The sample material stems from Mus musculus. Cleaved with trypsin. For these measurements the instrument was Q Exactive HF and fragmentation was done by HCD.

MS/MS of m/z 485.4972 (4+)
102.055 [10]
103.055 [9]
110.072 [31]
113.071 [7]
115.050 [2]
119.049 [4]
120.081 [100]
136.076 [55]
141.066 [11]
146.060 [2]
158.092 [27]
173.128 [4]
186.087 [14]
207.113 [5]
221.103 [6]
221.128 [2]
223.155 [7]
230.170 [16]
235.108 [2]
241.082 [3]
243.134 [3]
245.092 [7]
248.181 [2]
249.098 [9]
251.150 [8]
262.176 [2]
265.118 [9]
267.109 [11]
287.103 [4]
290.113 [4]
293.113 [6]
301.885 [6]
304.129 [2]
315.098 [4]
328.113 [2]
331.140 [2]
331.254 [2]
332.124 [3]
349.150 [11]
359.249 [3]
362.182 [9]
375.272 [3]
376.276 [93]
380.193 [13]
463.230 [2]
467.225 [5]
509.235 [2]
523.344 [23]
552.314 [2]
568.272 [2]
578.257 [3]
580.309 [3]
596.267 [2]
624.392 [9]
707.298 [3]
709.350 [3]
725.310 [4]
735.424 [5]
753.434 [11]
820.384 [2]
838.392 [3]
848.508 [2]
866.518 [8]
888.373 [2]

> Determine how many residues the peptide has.
14 residues.

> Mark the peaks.
y1	376.276
y2	523.344
y2^2+	262.176
y3	624.392
y4	753.434
y5	866.518
b2	186.087
b3	349.150
y1-17	359.249
y4-18	735.424
y5-18	848.508
b3-18	331.140
b3-17	332.124
a2	158.092
int. AY-28	207.113
int. HL-28	223.155
int. AY	235.108
int. LE	243.134
int. EH-18	249.098
int. HL	251.150
int. YE-28	265.118
int. EH	267.109
int. YE	293.113
int. LEH-18	362.182
int. LEH	380.193
int. SLEH	467.225
int. EHLE	509.235
immonium E	102.055
immonium H	110.072
immonium F	120.081
immonium Y	136.076
whole tag	230.170

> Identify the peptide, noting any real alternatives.
* NAYEESLEHLETFK(+229.16)	secure

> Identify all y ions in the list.
y1, y2, y3, y4 and y5.

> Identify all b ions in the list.
b2 and b3.

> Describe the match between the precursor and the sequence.
The calculated value is m/z 485.4966, and the resulting error is +1.2 ppm.